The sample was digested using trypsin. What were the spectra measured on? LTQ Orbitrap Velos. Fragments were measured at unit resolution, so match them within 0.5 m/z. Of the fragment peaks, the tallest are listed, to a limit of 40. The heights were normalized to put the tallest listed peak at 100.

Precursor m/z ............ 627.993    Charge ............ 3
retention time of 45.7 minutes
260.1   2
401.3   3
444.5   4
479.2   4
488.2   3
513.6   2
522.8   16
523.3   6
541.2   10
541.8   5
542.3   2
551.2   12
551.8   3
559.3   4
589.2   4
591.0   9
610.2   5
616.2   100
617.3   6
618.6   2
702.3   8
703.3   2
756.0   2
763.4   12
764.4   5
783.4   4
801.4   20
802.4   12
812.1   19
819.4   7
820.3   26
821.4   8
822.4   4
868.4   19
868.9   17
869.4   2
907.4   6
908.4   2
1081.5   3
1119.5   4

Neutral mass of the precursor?
First m/z − 1.00728, then × 3: 1880.957 Da.

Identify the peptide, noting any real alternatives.
LMDGATLVSSSGFGDALIK
ID confidence: very high, 99%

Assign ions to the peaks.
260.1 is y(2), 479.2 is b(10)-H2O^2, 488.2 is b(5), 522.8 is b(11)-H2O^2, 541.2 is y(11)^2, 551.2 is b(12)-H2O^2, 559.3 is y(5), 589.2 is b(6), 591.0 is y(12)^2, 616.2 is y(6), 617.3 is y(6) 13C, 702.3 is b(7), 703.3 is b(7) 13C, 763.4 is y(7), 764.4 is y(7) 13C, 783.4 is b(8)-H2O, 801.4 is b(8), 812.1 is b(17)^2, 819.4 is y(17)^2, 820.3 is y(8), 821.4 is y(8) 13C, 868.4 is b(18)^2, 907.4 is y(9), 908.4 is y(9) 13C, 1081.5 is y(11), 1119.5 is b(12)

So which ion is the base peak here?
The peak at m/z 616.2 is the ion y(6), which here means the last 6 residues (GDALIK), charge 1+.